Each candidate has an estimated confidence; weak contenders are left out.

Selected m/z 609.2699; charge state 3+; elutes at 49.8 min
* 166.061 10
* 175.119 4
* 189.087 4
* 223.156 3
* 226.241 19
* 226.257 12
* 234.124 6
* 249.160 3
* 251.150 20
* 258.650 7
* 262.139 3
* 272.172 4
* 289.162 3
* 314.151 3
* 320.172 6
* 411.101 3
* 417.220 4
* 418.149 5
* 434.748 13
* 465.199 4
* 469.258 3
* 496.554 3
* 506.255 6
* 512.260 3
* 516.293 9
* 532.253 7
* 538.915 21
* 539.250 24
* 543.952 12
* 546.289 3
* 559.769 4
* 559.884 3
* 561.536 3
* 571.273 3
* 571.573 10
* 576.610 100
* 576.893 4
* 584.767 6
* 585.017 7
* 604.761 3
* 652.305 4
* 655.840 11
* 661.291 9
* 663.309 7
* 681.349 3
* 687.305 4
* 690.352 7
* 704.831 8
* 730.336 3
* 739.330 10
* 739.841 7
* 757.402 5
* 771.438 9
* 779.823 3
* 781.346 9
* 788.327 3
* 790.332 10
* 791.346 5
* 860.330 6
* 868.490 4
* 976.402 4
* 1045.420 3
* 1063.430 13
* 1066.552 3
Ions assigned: [(223.156, "a2"), (251.150, "b2"), (262.139, "y2"), (320.172, "b3-H3PO4"), (417.220, "b4-H3PO4"), (418.149, "b3"), (434.748, "y8²⁺"), (469.258, "y9-H3PO4²⁺"), (546.289, "y5"), (571.573, "y14³⁺"), (576.610, "precursor-H3PO4³⁺"), (655.840, "y12-H3PO4²⁺"), (704.831, "y12²⁺"), (771.438, "y7"), (779.823, "y13-NH3²⁺"), (788.327, "y13²⁺"), (860.330, "b7-H3PO4"), (868.490, "y8"), (1066.552, "y10-H3PO4")]
Peptide candidates:
1. IHS(ph)PFES(ph)PPKNGLDK	secure
Mods: phosphorylation on S3 and phosphorylation on S7
Molecular formula: C75H118N20O29P2
Precursor error: +1.6 ppm
Intensity explained: 42%
Backbone bonds with an ion: 7 of 14
Neutral mass: 1824.788 Da
Order not shown by the fragments: P4-S7, P9-K10, N11-L13, D14-K15

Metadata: Sample species: Arabidopsis thaliana. Experimental condition: strain: Col-0; genotype: wild type; material: root; treatment: abscisic acid (ABA); dose: 50 µM; time: 0 min; extract: phosphopeptide enrichment (HAMMOC). The digest was prepared with trypsin. How were the spectra acquired? On Q Exactive, using HCD.